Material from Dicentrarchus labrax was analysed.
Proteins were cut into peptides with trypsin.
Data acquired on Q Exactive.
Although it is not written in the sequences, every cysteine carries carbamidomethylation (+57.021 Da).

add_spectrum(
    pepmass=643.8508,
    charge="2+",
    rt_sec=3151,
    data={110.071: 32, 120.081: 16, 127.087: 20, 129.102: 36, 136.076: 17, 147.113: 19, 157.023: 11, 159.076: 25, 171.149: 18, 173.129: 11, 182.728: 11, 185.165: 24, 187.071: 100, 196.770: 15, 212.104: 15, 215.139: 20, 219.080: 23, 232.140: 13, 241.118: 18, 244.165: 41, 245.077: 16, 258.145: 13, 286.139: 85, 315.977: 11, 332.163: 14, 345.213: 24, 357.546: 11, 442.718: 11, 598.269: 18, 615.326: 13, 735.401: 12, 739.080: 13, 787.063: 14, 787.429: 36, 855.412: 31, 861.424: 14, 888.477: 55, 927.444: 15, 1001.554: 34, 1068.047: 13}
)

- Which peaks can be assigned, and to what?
  147.11: y1
244.17: y2
345.21: y3
787.43: y8
888.48: y9
1001.55: y10
187.07: b2
286.14: b3
129.10: y1-H2O
159.08: a2
258.15: a3
215.14: int. IT

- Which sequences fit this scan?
  DAVITSNGALTPK
Estimated confidence: very strong

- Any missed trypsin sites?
  It has none.

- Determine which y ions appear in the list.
  y1, y2, y3, y8, y9 and y10.

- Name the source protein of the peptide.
  Alpha-aminoadipic semialdehyde synthase, mitochondrial (aass, A0A8C4FA07), residues 459 to 471.